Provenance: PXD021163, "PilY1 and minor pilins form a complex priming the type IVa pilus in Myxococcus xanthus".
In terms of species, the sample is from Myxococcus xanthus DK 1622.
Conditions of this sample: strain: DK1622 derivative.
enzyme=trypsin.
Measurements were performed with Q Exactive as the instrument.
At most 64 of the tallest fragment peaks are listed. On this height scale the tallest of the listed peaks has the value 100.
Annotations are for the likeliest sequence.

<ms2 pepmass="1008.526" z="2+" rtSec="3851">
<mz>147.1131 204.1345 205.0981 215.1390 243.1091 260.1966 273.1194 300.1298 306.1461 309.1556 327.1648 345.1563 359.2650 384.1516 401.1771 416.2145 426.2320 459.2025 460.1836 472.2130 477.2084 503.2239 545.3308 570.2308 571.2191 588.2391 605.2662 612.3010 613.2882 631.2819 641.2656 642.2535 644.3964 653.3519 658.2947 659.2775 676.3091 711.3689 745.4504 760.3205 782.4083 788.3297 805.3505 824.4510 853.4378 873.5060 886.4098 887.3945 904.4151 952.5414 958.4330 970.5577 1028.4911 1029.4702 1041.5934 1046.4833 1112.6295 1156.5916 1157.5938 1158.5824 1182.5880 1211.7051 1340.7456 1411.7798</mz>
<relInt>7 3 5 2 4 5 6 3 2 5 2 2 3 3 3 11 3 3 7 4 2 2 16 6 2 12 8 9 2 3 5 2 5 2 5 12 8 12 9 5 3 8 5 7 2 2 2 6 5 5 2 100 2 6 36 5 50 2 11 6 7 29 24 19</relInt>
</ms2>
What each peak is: y1 +K 147.1131, y2 +L 260.1966, y3 +V 359.2650, y5 +GE 545.3308, y6 +V 644.3964, y7 +T 745.4504, y9 +GA 873.5060, y10 +P 970.5577, y11 +A 1041.5934, y12 +A 1112.6295, y13 +V 1211.7051, y14 +E 1340.7456, y15 +A 1411.7798, b2 +GF 205.0981, b3 +T 306.1461, b5 +GN 477.2084, b6 +Q 605.2662, b7 +A 676.3091, b8 +E 805.3505, b9 +V 904.4151, b11 +AA 1046.4833, y10-H2O 952.5414, b4-H2O 345.1563, b5-H2O 459.2025, b5-NH3 460.1836, b6-NH3 588.2391, b7-H2O 658.2947, b7-NH3 659.2775, b8-NH3 788.3297, b9-H2O 886.4098, b9-NH3 887.3945, b10-NH3 958.4330, b11-H2O 1028.4911, b11-NH3 1029.4702, NQ internal 243.1091, TGN internal 273.1194, GNQ internal 300.1298, PGAT internal 327.1648, TGNQ internal 401.1771, PGATV internal 426.2320
First choice: GFTGNQAEVAAPGATVGEVLK (99%)
Modifications: none
Formula: C88H142N24O30
Cleavages seen: 16 of 20
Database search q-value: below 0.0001
Species: Myxococcus xanthus